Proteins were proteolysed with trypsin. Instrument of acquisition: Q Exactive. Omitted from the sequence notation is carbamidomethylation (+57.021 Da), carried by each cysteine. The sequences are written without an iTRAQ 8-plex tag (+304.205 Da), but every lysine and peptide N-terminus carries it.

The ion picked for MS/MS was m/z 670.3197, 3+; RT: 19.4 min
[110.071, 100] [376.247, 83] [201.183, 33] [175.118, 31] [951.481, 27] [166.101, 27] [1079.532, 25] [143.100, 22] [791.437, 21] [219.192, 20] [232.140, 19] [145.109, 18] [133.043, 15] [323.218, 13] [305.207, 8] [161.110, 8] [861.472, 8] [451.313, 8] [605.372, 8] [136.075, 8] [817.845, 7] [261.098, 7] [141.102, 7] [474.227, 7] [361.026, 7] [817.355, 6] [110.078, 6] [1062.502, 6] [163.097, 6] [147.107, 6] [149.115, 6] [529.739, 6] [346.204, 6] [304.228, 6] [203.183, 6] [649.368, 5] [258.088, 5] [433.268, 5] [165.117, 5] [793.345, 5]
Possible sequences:
#1 APCCHQCGEFIIGR (confidence 99%)
Elemental formula: C77[13C]7H133N26[15N]O24S3
Precursor error: -0.6 ppm
Share of listed intensity explained: 57%
Bonds covered: 7 of 13
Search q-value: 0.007
Measured neutral mass: 2007.937 Da
Termini: one end was not made by the enzyme
Residues the ladder does not order: P2-H5, G8-E9, F10-I12
Identified fragments:
- imm(H), 110.071
- imm(C(cam)), 133.043
- y1, 175.118
- y2, 232.140
- internal PC, 258.088
- b1, 376.247
- b6++, 529.739
- y5, 605.372
- y7, 791.437
- y13++, 817.355
- y8, 951.481
- y9-NH3, 1062.502
- y9, 1079.532